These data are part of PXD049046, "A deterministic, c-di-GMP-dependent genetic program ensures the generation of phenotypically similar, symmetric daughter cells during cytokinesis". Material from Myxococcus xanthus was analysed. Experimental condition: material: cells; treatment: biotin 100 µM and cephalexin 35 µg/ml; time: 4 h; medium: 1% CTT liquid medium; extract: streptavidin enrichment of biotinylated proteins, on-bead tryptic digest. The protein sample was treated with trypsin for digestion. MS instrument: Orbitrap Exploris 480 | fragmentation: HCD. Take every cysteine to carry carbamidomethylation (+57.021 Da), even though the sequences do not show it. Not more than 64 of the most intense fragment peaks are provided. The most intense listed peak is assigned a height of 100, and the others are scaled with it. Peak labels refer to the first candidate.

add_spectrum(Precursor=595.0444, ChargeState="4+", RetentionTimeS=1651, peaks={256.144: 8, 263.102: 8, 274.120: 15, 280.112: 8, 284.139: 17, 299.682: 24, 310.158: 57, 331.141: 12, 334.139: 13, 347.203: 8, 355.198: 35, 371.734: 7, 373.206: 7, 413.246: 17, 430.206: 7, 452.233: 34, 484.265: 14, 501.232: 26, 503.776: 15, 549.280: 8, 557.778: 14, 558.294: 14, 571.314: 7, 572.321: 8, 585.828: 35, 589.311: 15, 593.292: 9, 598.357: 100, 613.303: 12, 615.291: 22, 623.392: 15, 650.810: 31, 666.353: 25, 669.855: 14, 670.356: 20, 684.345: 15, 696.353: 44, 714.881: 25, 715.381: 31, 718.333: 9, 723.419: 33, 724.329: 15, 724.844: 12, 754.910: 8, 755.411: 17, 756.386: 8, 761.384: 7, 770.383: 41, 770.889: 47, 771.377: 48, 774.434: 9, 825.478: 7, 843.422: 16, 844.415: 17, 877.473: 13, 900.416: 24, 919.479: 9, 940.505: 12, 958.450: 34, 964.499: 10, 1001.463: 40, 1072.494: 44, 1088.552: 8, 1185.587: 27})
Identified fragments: {"347.203": "y3 +TAR", "484.265": "y4 +H", "613.303": "y5 +E", "684.345": "y6 +A", "771.377": "y7 +S", "900.416": "y8 +E", "1001.463": "y9 +T", "501.232": "y9++", "557.778": "y10++ +I", "615.291": "y11++ +D", "650.810": "y12++ +A", "623.392": "b7", "334.139": "internal FAD", "430.206": "internal PGGAF"}
ID: VLKPGGAFCFADITESAEHTAR (0.99)
Modifications: only the fixed ones
Chemical formula: C104H161N29O33S
Calculated monoisotopic mass: 2376.1532 Da
Precursor mass error: -2.0 ppm
Cleavages seen: 11 of 21
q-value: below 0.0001
Stretches of unproven order: V1-A7, F8-F10, T20-R22